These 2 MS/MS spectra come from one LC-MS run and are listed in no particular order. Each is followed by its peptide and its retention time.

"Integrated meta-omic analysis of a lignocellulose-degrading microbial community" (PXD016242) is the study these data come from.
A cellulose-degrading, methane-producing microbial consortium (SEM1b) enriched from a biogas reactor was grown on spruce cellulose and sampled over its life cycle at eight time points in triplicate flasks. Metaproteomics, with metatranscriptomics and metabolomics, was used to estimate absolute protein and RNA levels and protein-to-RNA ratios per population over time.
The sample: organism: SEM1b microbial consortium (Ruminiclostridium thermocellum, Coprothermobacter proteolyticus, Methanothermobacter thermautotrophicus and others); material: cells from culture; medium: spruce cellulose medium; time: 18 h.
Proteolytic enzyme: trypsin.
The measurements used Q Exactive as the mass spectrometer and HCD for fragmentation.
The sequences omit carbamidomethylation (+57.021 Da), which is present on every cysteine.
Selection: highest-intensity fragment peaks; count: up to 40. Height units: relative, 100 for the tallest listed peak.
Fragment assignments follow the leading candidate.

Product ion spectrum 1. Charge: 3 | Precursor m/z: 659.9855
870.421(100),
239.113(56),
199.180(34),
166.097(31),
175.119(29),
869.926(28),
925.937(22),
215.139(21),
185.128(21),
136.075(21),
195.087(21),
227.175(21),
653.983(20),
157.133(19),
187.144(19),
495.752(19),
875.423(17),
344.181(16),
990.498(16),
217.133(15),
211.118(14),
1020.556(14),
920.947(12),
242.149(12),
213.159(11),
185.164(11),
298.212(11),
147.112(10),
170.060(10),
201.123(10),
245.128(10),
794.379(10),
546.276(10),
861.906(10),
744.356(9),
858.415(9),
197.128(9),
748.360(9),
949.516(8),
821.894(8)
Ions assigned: y1 at 175.12 | y6 at 858.42 | y11++ at 748.36 | y12++ at 821.89 | y13++ at 870.42 | y14++ at 920.95 | b2 at 239.11 | b6 at 744.36 | y13-NH3++ at 861.91 | a2 at 211.12 | prec-H2O+++ at 653.98 | immonium Y at 136.08
Suggested sequence: HTPFFNGYRPQ(deam)FYFR (strong)
tR = 24.1 min

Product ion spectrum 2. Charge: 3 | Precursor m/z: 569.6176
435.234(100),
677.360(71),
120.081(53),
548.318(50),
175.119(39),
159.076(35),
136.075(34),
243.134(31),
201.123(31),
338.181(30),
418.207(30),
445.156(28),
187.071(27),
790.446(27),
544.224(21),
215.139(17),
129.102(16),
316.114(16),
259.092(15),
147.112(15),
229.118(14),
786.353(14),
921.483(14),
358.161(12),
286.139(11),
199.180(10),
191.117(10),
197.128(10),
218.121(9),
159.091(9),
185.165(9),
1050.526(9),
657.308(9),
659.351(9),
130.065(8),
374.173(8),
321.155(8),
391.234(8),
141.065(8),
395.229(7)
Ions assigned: y1 at 175.12 | y2 at 338.18 | y3 at 435.23 | y3++ at 218.12 | y4 at 548.32 | y5 at 677.36 | y6 at 790.45 | y7 at 921.48 | y8 at 1050.53 | b2 at 187.07 | b3 at 316.11 | b4 at 445.16 | b5 at 544.22 | b6 at 657.31 | b7 at 786.35 | y2-NH3 at 321.16 | y3-NH3 at 418.21 | y5-H2O at 659.35 | a2 at 159.08 | EV-CO internal at 201.12 | LQ(deam)-CO internal at 215.14 | EV internal at 229.12 | LQ(deam) internal at 243.13 | EE internal at 259.09 | EEV internal at 358.16 | LQ(deam)M internal at 374.17 | immonium Y at 136.08
Suggested sequence: DAEEVLQ(deam)MLEIPYR (strong)
tR = 58.5 min